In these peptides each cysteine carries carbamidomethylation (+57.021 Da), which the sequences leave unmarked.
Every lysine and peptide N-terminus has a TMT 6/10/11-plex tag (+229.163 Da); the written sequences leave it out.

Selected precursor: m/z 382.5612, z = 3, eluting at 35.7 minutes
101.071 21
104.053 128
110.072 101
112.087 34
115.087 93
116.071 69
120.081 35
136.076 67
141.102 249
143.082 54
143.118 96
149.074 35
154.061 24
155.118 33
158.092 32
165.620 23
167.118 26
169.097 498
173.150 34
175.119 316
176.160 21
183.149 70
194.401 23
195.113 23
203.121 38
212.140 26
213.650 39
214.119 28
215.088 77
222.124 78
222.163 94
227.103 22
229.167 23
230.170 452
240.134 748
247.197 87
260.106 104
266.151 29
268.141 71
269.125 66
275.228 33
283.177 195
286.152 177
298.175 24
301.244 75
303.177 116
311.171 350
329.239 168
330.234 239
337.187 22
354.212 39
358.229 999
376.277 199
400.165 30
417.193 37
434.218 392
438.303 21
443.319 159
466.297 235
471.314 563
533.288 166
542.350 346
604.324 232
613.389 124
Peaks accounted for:
* 175.119 = y1
* 303.177 = y2
* 434.218 = y3
* 533.288 = y4
* 604.324 = y5
* 358.229 = b1
* 471.314 = b2
* 542.350 = b3
* 613.389 = b4
* 158.092 = y1-NH3
* 286.152 = y2-NH3
* 417.193 = y3-NH3
* 330.234 = a1
* 443.319 = a2
* 115.087 = internal AA-CO
* 143.082 = internal AA
* 260.106 = internal MQ
* 101.071 = Imm-Q
* 104.053 = Imm-M
* 112.087 = Imm-R-NH3
* 230.170 = cleaved tag
ID: QIAAVMQR [0.99]
Mods: only the fixed ones
Elemental formula: C46[13C]4H89N14[15N]O13S
Error: +2.5 ppm
Protein match: Aspartate aminotransferase, cytoplasmic (Got1, P05201)
Observed mass: 1144.662 Da
Residues whose order the peaks leave open: none

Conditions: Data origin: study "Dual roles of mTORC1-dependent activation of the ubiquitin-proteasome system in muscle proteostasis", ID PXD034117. Derived from Mus musculus. Protein digestion was performed with trypsin. MS/MS acquired on Q Exactive HF.